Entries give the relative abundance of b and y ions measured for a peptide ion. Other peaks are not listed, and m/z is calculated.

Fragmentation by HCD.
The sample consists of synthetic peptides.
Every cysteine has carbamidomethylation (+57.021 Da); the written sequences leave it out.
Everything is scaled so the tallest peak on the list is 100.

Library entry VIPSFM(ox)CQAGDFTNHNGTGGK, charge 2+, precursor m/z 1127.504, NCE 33
533.268 ... 100 y6 | 1204.534 ... 96 y12 | 261.156 ... 55 y3 | 1032.486 ... 55 y10 | 1275.571 ... 48 y13 | 419.225 ... 42 y5 | 670.327 ... 36 y7 | 784.370 ... 31 y8 | 362.203 ... 27 y4

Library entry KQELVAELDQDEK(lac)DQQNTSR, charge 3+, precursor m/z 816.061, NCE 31
175.119 ... 100 y1 | 848.386 ... 35 y7 | 477.242 ... 26 y4 | 262.151 ... 22 y2 | 1048.502 ... 22 y8 | 386.203 ... 18 b3 | 589.276 ... 15 y9(2+) | 1177.544 ... 15 y9 | 605.300 ... 14 y5 | 598.356 ... 14 b5 |
499.287 ... 13 b4 | 1292.571 ... 13 y10 | 1026.547 ... 9 b9 | 524.755 ... 9 y8(2+) | 924.914 ... 9 y15(2+) | 335.200 ... 8 b6(2+) | 911.520 ... 7 b8 | 1159.541 ... 7 y19(2+) | 889.395 ... 5 y14(2+) | 733.359 ... 4 y6 |
424.696 ... 3 y7(2+) | 635.320 ... 3 b11(2+) | 1398.675 ... 3 b12 | 1269.632 ... 2 b11 | 1136.532 ... 2 b19(2+)

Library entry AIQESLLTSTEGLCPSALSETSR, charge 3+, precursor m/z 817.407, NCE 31
947.479 ... 100 y9 | 579.273 ... 23 y5 | 175.119 ... 20 y1 | 474.243 ... 20 y9(2+) | 554.259 ... 18 y10(2+) | 1107.510 ... 18 y10 | 692.357 ... 15 y6 | 642.346 ... 12 b6 | 850.427 ... 11 y8 | 529.262 ... 11 b5 |
185.128 ... 9 b2 | 763.394 ... 8 y7 | 313.187 ... 8 b3 | 442.230 ... 7 b4 | 1277.615 ... 7 y12 | 856.477 ... 6 b8 | 755.430 ... 6 b7 | 492.241 ... 4 y4 | 262.151 ... 4 y2 | 1230.621 ... 4 b12 |
1220.594 ... 4 y11 | 363.199 ... 3 y3 | 1343.705 ... 2 b13 | 1695.785 ... 2 y16 | 943.509 ... 1 b9 | 1004.996 ... 1 y19(2+) | 639.311 ... 1 y12(2+) | 1069.518 ... 1 y20(2+) | 1594.738 ... 1 y15 | 1687.821 ... 1 b16 |
1406.658 ... 1 y13 | 1503.736 ... 1 b14

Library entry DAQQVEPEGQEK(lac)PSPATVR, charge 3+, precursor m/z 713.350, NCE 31
727.410 ... 100 y7 | 542.257 ... 17 b5 | 734.376 ... 14 y13(2+) | 315.130 ... 14 b3 | 543.325 ... 12 y5 | 443.188 ... 11 b4 | 671.299 ... 10 b6 | 927.526 ... 10 y8 | 272.166 ... 9 y5(2+) | 175.119 ... 9 y1 |
187.071 ... 8 b2 | 364.208 ... 7 y7(2+) | 1056.568 ... 6 y9 | 630.357 ... 6 y6 | 464.267 ... 5 y8(2+) | 274.187 ... 4 y2 | 882.408 ... 2 b16(2+) | 912.460 ... 2 y16(2+) | 375.235 ... 2 y3 | 897.395 ... 2 b8 |
1241.648 ... 2 y11 | 315.682 ... 2 y6(2+) | 621.328 ... 1 y11(2+) | 1467.744 ... 1 y13 | 1184.627 ... 1 y10 | 446.272 ... 1 y4 | 1370.691 ... 1 y12 | 982.466 ... 1 b18(2+) | 768.352 ... 1 b7 | 1082.475 ... 1 b10 |
954.416 ... 1 b9 | 1211.517 ... 1 b11 | 846.889 ... 1 b15(2+) | 1411.634 ... 1 b12